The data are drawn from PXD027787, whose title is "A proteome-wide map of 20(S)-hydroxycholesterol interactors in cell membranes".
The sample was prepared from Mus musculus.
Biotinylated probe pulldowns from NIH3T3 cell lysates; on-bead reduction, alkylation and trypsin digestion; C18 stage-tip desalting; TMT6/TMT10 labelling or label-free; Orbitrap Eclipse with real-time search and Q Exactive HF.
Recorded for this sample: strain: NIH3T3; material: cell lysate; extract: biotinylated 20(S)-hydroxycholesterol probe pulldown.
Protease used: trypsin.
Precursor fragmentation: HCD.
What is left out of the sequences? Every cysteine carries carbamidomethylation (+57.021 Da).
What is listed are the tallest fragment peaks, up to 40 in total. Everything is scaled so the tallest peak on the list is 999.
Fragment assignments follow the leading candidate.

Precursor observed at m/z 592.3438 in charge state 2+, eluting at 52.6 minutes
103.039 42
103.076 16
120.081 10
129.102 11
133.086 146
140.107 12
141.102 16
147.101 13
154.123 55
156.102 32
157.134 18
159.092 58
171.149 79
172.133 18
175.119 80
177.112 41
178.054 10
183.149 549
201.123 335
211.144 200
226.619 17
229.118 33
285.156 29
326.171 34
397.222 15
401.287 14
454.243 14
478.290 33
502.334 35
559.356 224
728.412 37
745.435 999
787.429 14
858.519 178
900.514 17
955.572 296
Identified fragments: y1 +R (175.119); y3 +LI (401.287); y4 +T (502.334); y5 +G (559.356); y6 +W (745.435); y7 +I (858.519); y8 +P (955.572); y8²⁺ (478.290); b2 +DI (229.118); b3 +P (326.171); y6-NH3 (728.412); a2 (201.123); int. IP-CO (183.149); int. IP (211.144); int. PIW (397.222); int. PIWG (454.243); immonium W (159.092)
Possible sequences: {"DIPIWGTLIR": "near certain"}
Molecular formula: C56H90N14O14 | Monoisotopic mass: 1182.6761 Da | Intensity explained: 84% | Backbone bonds with an ion: 7 of 9 | Source protein: Lysophosphatidylcholine acyltransferase 1 (Lpcat1, Q3TFD2) | Residues: 159-168 | Species: Mus musculus | Measured neutral mass: 1182.673 Da